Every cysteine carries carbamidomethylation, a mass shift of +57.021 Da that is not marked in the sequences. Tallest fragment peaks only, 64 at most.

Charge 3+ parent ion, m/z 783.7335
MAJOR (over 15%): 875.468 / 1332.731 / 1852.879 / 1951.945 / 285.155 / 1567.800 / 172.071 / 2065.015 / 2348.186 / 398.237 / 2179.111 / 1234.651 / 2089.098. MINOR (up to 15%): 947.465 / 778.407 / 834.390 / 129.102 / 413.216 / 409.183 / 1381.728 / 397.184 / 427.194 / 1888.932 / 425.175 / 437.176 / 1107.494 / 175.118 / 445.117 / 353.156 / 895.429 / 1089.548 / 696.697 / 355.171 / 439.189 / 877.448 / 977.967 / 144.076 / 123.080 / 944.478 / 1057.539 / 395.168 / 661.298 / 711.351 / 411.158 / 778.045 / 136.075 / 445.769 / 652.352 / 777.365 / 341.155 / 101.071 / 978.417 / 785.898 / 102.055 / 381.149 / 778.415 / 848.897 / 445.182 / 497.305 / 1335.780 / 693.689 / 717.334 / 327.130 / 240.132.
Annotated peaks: y7 at 875.468, y16 at 1852.879, y17 at 1951.945, b2 at 285.155, b1 at 172.071, y18 at 2065.015, b3 at 398.237, y1 at 175.118, y19^2 at 1089.548, a1 at 144.076, immonium Y at 136.075, immonium Q at 101.071, immonium E at 102.055, y6 at 778.415, y14^2 at 848.897, b4 at 497.305
Proposed sequence: (+43.01)-QLIVGVNKM(+15.99)DSTEPPYSQKR
Match confidence: about even

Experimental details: The study covers Homo sapiens and Mus musculus. Sample conditions: method: HCD, Orbitrap MS/MS peak list (MaxQuant). The digest was prepared with trypsin. The peak lists were processed by MaxQuant, which moves fragments of known charge to their 1+ m/z.